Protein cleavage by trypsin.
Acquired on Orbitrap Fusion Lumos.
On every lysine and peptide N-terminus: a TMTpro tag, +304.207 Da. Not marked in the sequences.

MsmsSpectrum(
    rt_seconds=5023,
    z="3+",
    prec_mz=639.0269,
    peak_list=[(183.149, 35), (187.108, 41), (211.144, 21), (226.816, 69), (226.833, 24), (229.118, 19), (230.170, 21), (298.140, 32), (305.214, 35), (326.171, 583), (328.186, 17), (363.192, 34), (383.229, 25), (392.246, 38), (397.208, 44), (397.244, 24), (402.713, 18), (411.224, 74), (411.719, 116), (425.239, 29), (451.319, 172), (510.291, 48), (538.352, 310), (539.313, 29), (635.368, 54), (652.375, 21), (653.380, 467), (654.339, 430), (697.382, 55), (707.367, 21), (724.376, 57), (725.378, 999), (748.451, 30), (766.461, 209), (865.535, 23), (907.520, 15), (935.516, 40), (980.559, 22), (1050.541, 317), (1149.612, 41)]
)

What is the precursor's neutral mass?
Mass (neutral) 1914.059 Da, computed as (m/z − 1.00728) × 3.

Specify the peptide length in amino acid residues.
The peptide is 12 residues long.

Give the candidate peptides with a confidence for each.
SFDAPLDVLDSK (0.99)

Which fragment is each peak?
183.149  internal PL-CO
211.144  internal PL
229.118  internal LD
305.214  cleaved tag
326.171  internal PLD
328.186  internal LDV
392.246  b1
397.208  internal DAPL
425.239  internal PLDV
451.319  y1
538.352  y2
539.313  b2
635.368  y3-H2O
653.380  y3
654.339  b3
697.382  a4
707.367  b4-H2O
725.378  b4
748.451  y4-H2O
766.461  y4
865.535  y5
907.520  a6
935.516  b6
980.559  y6
1050.541  b7
1149.612  b8

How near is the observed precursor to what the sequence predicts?
That is an error of -0.3 ppm, since the calculated m/z is 639.0271.

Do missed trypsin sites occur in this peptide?
Missed sites: 0.

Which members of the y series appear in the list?
y1, y2, y3, y4, y5 and y6.

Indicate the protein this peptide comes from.
Magnesium and cobalt transport protein (corA, Q6MP36), residues 130 to 141.